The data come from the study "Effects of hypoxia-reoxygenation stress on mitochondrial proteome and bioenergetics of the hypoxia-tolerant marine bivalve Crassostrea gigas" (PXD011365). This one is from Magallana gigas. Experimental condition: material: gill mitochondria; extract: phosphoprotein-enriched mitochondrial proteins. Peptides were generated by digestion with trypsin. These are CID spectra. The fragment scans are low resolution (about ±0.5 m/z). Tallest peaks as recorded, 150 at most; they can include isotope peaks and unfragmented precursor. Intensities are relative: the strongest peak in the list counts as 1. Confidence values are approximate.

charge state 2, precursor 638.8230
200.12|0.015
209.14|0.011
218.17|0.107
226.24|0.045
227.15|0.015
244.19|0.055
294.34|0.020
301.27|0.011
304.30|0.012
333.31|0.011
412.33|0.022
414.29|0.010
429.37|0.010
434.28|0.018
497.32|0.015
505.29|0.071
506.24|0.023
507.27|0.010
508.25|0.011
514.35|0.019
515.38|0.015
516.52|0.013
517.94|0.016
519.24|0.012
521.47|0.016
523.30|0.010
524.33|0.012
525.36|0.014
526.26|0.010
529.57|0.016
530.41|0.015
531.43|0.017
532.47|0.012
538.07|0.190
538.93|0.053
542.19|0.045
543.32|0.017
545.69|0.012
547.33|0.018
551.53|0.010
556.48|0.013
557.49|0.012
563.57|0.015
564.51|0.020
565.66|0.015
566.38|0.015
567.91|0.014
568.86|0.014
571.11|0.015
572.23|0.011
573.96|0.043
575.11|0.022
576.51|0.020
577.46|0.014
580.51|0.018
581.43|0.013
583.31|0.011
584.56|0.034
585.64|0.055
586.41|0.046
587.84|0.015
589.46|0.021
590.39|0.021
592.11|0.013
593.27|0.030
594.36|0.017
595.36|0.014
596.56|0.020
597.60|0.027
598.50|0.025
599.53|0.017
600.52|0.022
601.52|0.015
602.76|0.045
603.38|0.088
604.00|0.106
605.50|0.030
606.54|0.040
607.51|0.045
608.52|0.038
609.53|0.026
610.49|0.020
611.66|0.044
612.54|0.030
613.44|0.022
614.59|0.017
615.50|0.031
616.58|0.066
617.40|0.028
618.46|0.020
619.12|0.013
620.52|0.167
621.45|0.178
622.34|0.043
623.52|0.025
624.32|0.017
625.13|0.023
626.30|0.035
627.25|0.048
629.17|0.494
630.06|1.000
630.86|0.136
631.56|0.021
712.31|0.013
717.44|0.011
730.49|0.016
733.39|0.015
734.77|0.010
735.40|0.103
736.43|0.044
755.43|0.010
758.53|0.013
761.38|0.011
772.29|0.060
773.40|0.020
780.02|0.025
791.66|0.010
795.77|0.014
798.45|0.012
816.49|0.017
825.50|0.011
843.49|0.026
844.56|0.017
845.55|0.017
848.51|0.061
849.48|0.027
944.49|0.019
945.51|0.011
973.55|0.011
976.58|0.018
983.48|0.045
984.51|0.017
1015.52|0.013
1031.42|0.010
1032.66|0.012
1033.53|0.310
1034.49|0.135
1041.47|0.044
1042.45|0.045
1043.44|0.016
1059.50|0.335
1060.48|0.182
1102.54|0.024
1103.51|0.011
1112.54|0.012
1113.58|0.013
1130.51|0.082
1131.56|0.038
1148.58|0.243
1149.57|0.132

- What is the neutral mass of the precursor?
  Mass (neutral) 1275.631 Da, computed as (m/z − 1.00728) × 2.

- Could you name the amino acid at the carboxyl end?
  K, that is, lysine.

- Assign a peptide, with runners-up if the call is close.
  KDGQITEATDAK
Probability correct: 0.99
Competing matches: nothing close

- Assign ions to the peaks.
  218.17 → y2
505.29 → y5
735.40 → y7
848.51 → y8
1033.53 → y10
1148.58 → y11
244.19 → b2
843.49 → b8
1059.50 → b10
1130.51 → b11
226.24 → b2-H2O
412.33 → b4-NH3
626.30 → b6-NH3
1041.47 → b10-H2O
1042.45 → b10-NH3
1102.54 → a11
630.06 → p-H2O^2+
506.24 → y5 iso1
736.43 → y7 iso1
844.56 → b8 iso1
849.48 → y8 iso1
1034.49 → y10 iso1
1043.44 → b10-NH3 iso1
1060.48 → b10 iso1
1149.57 → y11 iso1

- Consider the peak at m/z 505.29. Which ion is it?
  The signal at m/z 505.29 is annotated y5: the last 5 residues (ATDAK), charge 1+.

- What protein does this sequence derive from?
  ATP synthase subunit alpha (CGI_10024501, K1R6Z7), residues 529 to 540 (other genes whose proteins hold it: 4).

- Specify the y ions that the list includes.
  y2, y5, y7, y8, y10 and y11.